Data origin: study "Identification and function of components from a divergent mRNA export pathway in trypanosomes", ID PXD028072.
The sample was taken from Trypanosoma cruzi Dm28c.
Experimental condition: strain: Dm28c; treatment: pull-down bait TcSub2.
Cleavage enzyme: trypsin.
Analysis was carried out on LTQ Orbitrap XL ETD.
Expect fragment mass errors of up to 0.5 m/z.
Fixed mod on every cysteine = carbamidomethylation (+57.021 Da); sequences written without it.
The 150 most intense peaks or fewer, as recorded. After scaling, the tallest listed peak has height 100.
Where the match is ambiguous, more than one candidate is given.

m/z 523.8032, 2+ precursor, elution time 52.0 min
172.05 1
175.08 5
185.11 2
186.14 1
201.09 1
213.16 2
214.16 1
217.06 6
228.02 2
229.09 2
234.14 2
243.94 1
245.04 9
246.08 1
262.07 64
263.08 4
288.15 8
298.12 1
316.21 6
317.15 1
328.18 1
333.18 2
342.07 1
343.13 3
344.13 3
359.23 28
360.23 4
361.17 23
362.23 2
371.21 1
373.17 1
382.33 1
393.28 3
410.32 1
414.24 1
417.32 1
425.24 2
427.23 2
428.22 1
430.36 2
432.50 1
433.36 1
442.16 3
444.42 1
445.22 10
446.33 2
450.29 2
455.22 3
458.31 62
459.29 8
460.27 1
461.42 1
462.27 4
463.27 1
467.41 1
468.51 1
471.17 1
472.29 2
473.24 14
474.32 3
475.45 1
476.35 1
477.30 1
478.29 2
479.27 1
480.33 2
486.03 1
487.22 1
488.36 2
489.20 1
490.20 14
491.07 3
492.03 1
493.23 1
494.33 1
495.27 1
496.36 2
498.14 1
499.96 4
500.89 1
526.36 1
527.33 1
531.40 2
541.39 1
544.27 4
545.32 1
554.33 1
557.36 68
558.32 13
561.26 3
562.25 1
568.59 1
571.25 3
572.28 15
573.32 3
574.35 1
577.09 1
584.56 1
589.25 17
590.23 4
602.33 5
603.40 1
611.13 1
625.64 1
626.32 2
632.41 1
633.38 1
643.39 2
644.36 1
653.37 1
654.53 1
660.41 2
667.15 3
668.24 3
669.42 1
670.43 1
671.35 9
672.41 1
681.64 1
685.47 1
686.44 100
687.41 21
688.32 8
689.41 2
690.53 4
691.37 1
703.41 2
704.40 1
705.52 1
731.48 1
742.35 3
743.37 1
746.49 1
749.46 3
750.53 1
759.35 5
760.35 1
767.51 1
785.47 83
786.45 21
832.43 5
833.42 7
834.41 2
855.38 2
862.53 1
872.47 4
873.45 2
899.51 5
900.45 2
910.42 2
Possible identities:
* FGGVLEK[Formyl]IR (prob. 75%)
* FGGVELK[Formyl]IR (prob. 15%)
Neutral mass: 1045.592 Da
Peak assignments for the first candidate:
175.08: y1
234.14: a3
245.04: b3-NH3
262.07: b3
288.15: y2
333.18: a4
343.13: b4-H2O
361.17: b4
362.23: b4 13C
393.28: y6(2+)
427.23: y3-NH3
450.29: y8(2+)
686.44: y5
687.41: y5 13C
742.35: b7-NH3
743.37: b7-NH3 13C
759.35: b7
760.35: b7 13C
785.47: y6
786.45: y6 13C
872.47: b8
873.45: b8 13C
899.51: y8
900.45: y8 13C